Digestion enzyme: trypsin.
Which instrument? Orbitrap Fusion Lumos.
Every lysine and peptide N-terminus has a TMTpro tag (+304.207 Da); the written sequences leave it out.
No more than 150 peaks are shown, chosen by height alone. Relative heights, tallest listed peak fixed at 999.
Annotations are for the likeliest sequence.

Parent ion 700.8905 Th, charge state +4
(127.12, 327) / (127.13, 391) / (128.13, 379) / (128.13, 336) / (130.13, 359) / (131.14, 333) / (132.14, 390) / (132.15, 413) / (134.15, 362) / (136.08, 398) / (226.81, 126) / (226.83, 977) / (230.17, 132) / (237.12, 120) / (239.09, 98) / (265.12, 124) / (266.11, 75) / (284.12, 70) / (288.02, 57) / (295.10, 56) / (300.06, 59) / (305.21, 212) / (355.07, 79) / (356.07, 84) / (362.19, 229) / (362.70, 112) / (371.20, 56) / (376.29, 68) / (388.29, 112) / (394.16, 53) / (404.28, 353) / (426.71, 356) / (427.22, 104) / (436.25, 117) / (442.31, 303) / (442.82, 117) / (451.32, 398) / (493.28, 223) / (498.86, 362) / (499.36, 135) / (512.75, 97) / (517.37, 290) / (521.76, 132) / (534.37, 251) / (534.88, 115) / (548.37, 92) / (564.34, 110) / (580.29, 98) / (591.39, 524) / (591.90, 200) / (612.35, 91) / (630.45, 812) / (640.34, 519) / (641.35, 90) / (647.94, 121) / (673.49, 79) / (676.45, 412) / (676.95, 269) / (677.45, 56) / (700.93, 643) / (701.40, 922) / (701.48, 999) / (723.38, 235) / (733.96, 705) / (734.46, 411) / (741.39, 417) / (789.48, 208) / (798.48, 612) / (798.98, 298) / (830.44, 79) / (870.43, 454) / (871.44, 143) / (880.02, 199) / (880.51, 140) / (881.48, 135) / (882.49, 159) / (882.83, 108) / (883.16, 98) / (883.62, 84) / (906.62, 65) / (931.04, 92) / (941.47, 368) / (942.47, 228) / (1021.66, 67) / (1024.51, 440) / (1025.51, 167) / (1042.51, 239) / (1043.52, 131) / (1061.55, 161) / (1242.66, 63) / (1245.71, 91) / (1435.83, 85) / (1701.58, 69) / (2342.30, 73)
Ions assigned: 451.32 = y1+ | 883.62 = y2+ | 442.31 = y2++ | 498.86 = y3++ | 534.37 = y4++ | 591.39 = y5++ | 647.94 = y6++ | 676.45 = y7++ | 733.96 = y8++ | 798.48 = y9++ | 880.02 = y10++ | 436.25 = b1+ | 493.28 = b2+ | 640.34 = b3+ | 741.39 = b4+ | 870.43 = b5+ | 941.47 = b6+ | 1042.51 = b7+ | 789.48 = y9-H2O++ | 723.38 = b4-H2O+ | 1024.51 = b7-H2O+ | 612.35 = a3+ | 237.12 = TY-CO internal | 265.12 = TY internal | 394.16 = TYE internal | 136.08 = imm Y | 305.21 = intact tag | 127.12 = reporter ion | 127.13 = reporter ion | 128.13 = reporter ion | 128.13 = reporter ion | 130.13 = reporter ion | 131.14 = reporter ion | 132.14 = reporter ion | 132.15 = reporter ion | 134.15 = reporter ion | 442.82 = y2++ isotope | 499.36 = y3++ isotope | 534.88 = y4++ isotope | 591.90 = y5++ isotope | 641.35 = b3+ isotope | 676.95 = y7++ isotope | 734.46 = y8++ isotope | 798.98 = y9++ isotope | 871.44 = b5+ isotope | 880.51 = y10++ isotope | 942.47 = b6+ isotope | 1025.51 = b7-H2O+ isotope | 1043.52 = b7+ isotope
What it could be:
- MGFTEATYEN[Deamidated]GINALKK - 0.99
Mods: deamidation on N10; Monoisotopic mass: 2799.5299 Da; Error: +1.1 ppm; Matched intensity: 61%; Species: Bdellovibrio bacteriovorus